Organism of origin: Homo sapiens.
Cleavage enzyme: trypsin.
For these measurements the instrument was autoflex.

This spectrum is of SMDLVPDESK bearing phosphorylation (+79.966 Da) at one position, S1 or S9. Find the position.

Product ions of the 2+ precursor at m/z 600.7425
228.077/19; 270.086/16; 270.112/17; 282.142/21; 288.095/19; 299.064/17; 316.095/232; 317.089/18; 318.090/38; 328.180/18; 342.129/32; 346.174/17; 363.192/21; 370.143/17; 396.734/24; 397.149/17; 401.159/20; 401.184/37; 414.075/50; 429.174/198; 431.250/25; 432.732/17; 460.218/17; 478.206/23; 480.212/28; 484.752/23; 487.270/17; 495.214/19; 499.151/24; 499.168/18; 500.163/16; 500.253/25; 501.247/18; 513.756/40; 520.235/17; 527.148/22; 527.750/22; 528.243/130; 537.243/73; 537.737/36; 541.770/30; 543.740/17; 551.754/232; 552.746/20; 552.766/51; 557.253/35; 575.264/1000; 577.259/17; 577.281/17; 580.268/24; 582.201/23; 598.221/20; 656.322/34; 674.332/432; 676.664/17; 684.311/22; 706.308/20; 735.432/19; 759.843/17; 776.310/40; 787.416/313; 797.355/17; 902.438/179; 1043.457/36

Site: S1. Peptide: S(ph)MDLVPDESK. The assignment to S1 agrees with y5+ at 575.264, y6+ at 674.332 and y7+ at 787.416, while the assignment to S9 does not.

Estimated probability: 99%
Assigned peaks: 575.264: y5+, 674.332: y6+, 787.416: y7+, 316.095: b3-H3PO4+, 551.754: p-H3PO4++, 429.174: b4-H3PO4+, 902.438: y8+, 528.243: b5-H3PO4+, 414.075: b3+, 557.253: y5-H2O+, 656.322: y6-H2O+, 342.129: PDE internal, 478.206: y4+, 527.148: b4+, 363.192: y3+